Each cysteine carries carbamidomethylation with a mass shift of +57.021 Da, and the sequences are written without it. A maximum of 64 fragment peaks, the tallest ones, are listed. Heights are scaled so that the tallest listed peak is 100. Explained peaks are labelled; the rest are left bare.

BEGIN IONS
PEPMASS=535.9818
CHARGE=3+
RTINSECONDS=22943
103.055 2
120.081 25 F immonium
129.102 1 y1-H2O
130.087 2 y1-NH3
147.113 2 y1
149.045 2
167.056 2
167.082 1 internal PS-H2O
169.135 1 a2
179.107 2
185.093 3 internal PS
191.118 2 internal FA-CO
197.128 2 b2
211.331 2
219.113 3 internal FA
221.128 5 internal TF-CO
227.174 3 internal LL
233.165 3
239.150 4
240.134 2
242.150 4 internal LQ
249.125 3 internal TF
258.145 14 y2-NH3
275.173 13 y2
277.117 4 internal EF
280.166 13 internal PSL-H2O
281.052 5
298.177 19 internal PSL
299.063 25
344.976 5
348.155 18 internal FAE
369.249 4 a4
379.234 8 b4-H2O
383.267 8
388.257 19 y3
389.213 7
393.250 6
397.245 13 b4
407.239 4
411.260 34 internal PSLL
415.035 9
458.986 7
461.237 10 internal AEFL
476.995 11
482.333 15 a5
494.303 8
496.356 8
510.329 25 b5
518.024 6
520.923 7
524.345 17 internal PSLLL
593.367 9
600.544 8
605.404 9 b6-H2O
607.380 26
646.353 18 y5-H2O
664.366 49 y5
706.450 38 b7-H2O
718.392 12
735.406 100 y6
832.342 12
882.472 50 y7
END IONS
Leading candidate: VPSLLLTFAEFLQK (99%)
Modifications: none | Molecular formula: C78H124N16O20 | Calculated monoisotopic mass: 1604.9178 Da | Matched intensity: 73% | Bonds covered: 9 of 13 | Residues the ladder does not order: V1-P2, S3-L4, L6-T7, E10-F11

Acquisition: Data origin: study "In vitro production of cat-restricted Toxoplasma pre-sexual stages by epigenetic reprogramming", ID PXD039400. The study's record names Homo sapiens and Toxoplasma gondii RH. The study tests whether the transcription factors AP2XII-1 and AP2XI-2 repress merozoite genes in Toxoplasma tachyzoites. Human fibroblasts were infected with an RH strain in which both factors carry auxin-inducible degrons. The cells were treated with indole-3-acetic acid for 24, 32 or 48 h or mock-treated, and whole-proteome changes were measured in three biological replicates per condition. Experimental condition: strain: RH AP2XII-1 mAID / AP2XI-2 mAID; material: infected human foreskin fibroblast cells; genotype: AP2XII-1 and AP2XI-2 conditional double knockdown (auxin-inducible degron); treatment: indole-3-acetic acid (AP2 depletion); time: 48 h; medium: DMEM with 10% fetal bovine serum. Digestion of the proteins employed trypsin. Measurements were performed with Q Exactive HF as the instrument.